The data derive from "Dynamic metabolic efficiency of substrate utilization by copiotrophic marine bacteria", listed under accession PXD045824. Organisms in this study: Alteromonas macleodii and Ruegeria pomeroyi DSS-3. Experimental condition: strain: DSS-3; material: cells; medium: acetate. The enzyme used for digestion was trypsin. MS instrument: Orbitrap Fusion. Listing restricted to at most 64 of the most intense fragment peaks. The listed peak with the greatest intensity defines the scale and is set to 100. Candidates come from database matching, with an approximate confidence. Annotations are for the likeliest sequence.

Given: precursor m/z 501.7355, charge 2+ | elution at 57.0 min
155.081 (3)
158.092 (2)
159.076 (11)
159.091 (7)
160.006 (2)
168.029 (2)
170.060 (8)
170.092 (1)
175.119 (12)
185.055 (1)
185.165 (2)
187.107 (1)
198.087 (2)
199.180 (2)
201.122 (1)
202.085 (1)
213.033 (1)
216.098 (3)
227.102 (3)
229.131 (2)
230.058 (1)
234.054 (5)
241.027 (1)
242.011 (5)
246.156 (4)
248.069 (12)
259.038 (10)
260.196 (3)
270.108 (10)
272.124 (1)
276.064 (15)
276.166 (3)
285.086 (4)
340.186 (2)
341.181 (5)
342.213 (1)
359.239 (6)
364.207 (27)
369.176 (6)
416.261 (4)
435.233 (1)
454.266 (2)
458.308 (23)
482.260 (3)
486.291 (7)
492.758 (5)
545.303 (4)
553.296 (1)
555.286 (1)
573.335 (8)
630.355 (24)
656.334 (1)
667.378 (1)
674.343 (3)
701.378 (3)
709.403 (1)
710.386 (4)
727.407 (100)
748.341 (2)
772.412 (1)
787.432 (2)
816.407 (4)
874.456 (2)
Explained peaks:
PG internal 155.081
y1-17 158.092
y1 175.119
y2-17 229.131
y2 246.156
a2 248.069
PGD internal 270.108
GDV internal 272.124
b2 276.064
y3-17 342.213
y3 359.239
y7^2 364.207
PGDV internal 369.176
y4 458.308
PGDVL internal 482.260
PGDVLA internal 553.296
y5 573.335
y6 630.355
y7-18 709.403
y7-17 710.386
y7 727.407
Peptide call: DC(cam)PGDVLAR
Probability: 99%
Lower-ranked matches: n/a
Chemical formula: C40H67N13O15S; Mass error: -3.6 ppm; Share of listed intensity explained: 67%; Protein match: NADH-quinone oxidoreductase subunit D (nuoD, Q5LPR7); Taxon: Ruegeria pomeroyi; Precursor neutral mass: 1001.456 Da; Residues the ladder does not order: D1-C2